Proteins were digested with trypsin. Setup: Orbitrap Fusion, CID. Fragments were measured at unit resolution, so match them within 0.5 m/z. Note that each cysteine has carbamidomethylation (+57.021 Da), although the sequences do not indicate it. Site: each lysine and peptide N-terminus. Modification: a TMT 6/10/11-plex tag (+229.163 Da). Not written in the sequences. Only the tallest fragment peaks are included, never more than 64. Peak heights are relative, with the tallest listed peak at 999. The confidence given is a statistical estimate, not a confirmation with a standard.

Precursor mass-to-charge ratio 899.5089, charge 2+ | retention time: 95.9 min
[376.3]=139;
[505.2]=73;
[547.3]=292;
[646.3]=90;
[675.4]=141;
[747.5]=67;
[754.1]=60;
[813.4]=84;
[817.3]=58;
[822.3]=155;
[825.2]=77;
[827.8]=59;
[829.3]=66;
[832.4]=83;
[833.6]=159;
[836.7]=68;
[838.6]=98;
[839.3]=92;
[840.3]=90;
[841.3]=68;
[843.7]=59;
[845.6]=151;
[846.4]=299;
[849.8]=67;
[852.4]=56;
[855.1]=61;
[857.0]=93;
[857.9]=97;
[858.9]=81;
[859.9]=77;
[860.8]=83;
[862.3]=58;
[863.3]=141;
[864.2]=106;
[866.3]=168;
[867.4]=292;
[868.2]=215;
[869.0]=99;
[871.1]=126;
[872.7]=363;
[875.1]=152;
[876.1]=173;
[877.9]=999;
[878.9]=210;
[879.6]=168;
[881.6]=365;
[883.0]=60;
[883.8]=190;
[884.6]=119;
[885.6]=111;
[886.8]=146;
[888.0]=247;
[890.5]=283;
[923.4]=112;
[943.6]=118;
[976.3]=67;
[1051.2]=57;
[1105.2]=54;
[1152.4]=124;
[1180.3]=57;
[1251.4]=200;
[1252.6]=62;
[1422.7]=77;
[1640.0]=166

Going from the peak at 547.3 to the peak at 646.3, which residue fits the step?
gap=99.0; residue=valine (V); residue mass=99.1

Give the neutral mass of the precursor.
The m/z less the proton mass (1.00728), all multiplied by 2, is 1797.003 Da.

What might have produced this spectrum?
TTDVTQTFGIEK, 90%

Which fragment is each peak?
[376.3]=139 y1;
[505.2]=73 y2;
[547.3]=292 b3;
[646.3]=90 b4;
[675.4]=141 y4;
[747.5]=67 b5;
[754.1]=60 n/a;
[813.4]=84 n/a;
[817.3]=58 n/a;
[822.3]=155 y5;
[825.2]=77 n/a;
[827.8]=59 n/a;
[829.3]=66 n/a;
[832.4]=83 n/a;
[833.6]=159 n/a;
[836.7]=68 n/a;
[838.6]=98 n/a;
[839.3]=92 n/a;
[840.3]=90 n/a;
[841.3]=68 n/a;
[843.7]=59 n/a;
[845.6]=151 n/a;
[846.4]=299 n/a;
[849.8]=67 n/a;
[852.4]=56 n/a;
[855.1]=61 n/a;
[857.0]=93 n/a;
[857.9]=97 n/a;
[858.9]=81 n/a;
[859.9]=77 n/a;
[860.8]=83 n/a;
[862.3]=58 n/a;
[863.3]=141 n/a;
[864.2]=106 n/a;
[866.3]=168 n/a;
[867.4]=292 n/a;
[868.2]=215 n/a;
[869.0]=99 n/a;
[871.1]=126 n/a;
[872.7]=363 n/a;
[875.1]=152 n/a;
[876.1]=173 n/a;
[877.9]=999 n/a;
[878.9]=210 n/a;
[879.6]=168 n/a;
[881.6]=365 n/a;
[883.0]=60 n/a;
[883.8]=190 n/a;
[884.6]=119 n/a;
[885.6]=111 n/a;
[886.8]=146 n/a;
[888.0]=247 n/a;
[890.5]=283 parent-H2O++;
[923.4]=112 y6;
[943.6]=118 n/a;
[976.3]=67 b7;
[1051.2]=57 n/a;
[1105.2]=54 n/a;
[1152.4]=124 y8;
[1180.3]=57 b9;
[1251.4]=200 y9;
[1252.6]=62 y9 isotope;
[1422.7]=77 b11;
[1640.0]=166 n/a

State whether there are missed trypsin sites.
None present.

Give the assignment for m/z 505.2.
The peak at m/z 505.2 is the ion y2, which here means the last 2 residues (EK), charge 1+.

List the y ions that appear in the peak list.
y1, y2, y4, y5, y6, y8 and y9.

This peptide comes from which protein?
Hepatocyte growth factor activator serine protease (HGFAC, Q04756), residues 470 to 481.